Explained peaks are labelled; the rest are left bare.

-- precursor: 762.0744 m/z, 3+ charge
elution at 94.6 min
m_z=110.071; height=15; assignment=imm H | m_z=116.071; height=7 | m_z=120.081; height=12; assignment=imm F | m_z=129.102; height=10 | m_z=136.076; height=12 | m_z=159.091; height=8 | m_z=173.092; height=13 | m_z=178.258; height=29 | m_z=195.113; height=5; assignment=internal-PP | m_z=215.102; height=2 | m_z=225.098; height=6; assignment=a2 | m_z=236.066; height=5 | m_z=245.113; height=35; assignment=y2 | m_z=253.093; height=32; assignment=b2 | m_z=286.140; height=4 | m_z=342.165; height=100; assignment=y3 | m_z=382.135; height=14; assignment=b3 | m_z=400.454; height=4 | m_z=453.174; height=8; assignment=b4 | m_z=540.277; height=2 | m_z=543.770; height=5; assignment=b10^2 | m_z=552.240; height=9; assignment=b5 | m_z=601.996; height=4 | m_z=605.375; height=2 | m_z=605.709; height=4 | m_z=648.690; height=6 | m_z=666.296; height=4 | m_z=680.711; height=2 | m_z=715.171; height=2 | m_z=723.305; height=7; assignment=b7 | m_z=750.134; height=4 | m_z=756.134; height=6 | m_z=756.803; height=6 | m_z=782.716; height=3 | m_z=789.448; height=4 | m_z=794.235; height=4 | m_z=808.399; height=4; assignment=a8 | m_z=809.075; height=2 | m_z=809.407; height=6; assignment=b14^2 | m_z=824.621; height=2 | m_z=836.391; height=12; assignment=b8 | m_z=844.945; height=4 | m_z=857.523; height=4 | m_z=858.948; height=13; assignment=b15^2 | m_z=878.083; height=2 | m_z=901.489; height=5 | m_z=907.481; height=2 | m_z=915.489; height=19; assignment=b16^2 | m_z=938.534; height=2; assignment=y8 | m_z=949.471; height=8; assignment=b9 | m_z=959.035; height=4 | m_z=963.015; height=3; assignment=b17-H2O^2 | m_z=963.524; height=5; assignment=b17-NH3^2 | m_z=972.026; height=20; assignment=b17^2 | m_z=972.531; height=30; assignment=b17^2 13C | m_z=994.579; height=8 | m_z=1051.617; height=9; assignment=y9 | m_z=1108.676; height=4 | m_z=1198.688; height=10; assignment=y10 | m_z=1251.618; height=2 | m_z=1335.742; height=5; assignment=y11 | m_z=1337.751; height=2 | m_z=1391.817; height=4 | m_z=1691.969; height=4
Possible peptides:
  DHEAVNGILHFIDRVLLPPE (high)
Mods: none
Monoisotopic mass: 2283.2012 Da
Mass error: +0.1 ppm
Matched intensity: 67%
Backbone bonds with an ion: 15 of 19
Protein's organism: Homo sapiens
Measured neutral mass: 2283.201 Da
Residues whose order the peaks leave open: D1-H2, N6-G7, D13-R14, P19-E20

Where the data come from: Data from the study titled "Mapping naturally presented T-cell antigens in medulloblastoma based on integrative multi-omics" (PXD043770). Sample organism: Homo sapiens. The sample: material: brain tumor tissue; clinical group: medulloblastoma; extract: HLA class II immunoprecipitation (Tü39 and L243). The peptides were measured without protease digestion. The mass spectrometer used was Orbitrap Fusion Lumos, with HCD as the fragmentation method.